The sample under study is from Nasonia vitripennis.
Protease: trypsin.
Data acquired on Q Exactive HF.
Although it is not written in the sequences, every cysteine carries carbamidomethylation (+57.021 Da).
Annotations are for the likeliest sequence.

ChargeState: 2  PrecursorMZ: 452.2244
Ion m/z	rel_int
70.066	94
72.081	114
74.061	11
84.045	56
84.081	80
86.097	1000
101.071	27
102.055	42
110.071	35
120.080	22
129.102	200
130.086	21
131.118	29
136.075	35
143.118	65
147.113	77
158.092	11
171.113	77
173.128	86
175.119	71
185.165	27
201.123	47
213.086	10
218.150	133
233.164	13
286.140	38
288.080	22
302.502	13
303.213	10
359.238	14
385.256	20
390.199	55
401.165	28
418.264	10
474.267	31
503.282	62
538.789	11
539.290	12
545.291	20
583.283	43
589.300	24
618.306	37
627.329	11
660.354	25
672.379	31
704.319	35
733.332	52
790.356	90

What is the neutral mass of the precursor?
The value is 902.434 Da, the product of (m/z − 1.00728) and 2.

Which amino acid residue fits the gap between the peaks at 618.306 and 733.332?
Peak-to-peak difference 115.026; matches aspartate (D), residue mass 115.027.

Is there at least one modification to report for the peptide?
No, none.

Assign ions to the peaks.
84.081 imm. K-NH3
86.097 imm. L/I
129.102 y1-H2O
130.086 y1-NH3
143.118 a2
147.113 y1
171.113 b2
201.123 y2-NH3
218.150 y2
286.140 b3
288.080 int GDD
390.199 y4
401.165 b4
503.282 y5
618.306 y6
733.332 y7
790.356 y8

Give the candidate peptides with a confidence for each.
LGDDLGDAK, probability 0.99

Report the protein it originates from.
Paramyosin (100114679, A0A7M7H8N9), residues 433 to 441.

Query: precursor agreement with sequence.
Error in ppm: -0.3 (calculated m/z 452.2245).